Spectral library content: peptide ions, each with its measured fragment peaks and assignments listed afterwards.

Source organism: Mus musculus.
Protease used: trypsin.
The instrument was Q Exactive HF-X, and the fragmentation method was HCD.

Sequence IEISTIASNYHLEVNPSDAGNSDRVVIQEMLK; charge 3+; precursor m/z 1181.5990
243.134 486 b2
260.197 130 y2
284.161 77
297.156 60
301.186 60
315.167 45
342.177 45
356.219 167 b3
363.202 50
391.239 112 y3
413.204 101
427.199 56
443.248 51 b4
477.247 78
485.289 126
508.279 109
526.288 250 b5-H2O
544.299 115 b5
558.339 66 y9²⁺
586.336 106
615.320 55 b11²⁺
632.352 54
639.373 92 b6-H2O
648.343 82 y5
657.375 53 b6
687.362 77
754.393 86
761.426 74 y6
780.415 275 y14²⁺
799.396 89
800.386 58
893.410 43
911.443 102
929.969 199 y17²⁺
986.993 215 y18²⁺
1038.496 147
1038.991 243
1063.531 209
1063.852 179
1092.563 149 b10
1101.542 461
1226.123 279 y22²⁺
1229.079 450
1293.606 268
1307.646 176 y23²⁺
1344.610 257
1365.170 182
1408.225 314
1408.673 529
1443.693 512 y26²⁺
1518.670 415
1547.679 351
1575.692 452
1576.187 999
1642.780 173
1651.304 138
1657.755 246
1684.850 142 b15
1700.334 45
1858.935 107 y17
1859.910 93
1972.964 83 y18
1983.957 88 b18
2076.961 49
Assignment confidence: confident

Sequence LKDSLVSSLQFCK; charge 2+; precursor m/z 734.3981
110.072 137
120.081 189 imm(F)
129.102 999 y1-H2O
136.076 244
147.113 114 y1
187.108 114 int. VS
201.123 52 int. SL
215.103 41
226.119 34
242.187 133 b2
250.122 70 y2
272.126 44
316.151 44 int. DSL
339.205 21 b3-H2O
357.214 95 b3
359.156 47
374.148 40
397.191 83 y3
415.223 30
416.219 20
426.236 19 b4-H2O
444.247 47 b4
472.241 27
485.286 27
504.284 32
525.246 59 y4
551.801 52
557.335 45 b5
563.277 27
595.318 28
644.852 44
656.402 42 b6
672.830 75
677.856 111 y12²⁺
725.369 77 y6
746.384 56
784.326 53
812.398 206 y7
830.442 17
859.472 16
870.489 18
876.910 18
911.466 178 y8
928.442 10
933.438 21
971.473 12
1017.552 12
1024.553 55 y9
1048.530 10
1071.597 11 b10
1081.506 15
1111.581 85 y10
1208.592 24 y11-H2O
1226.609 237 y11
Assignment confidence: confident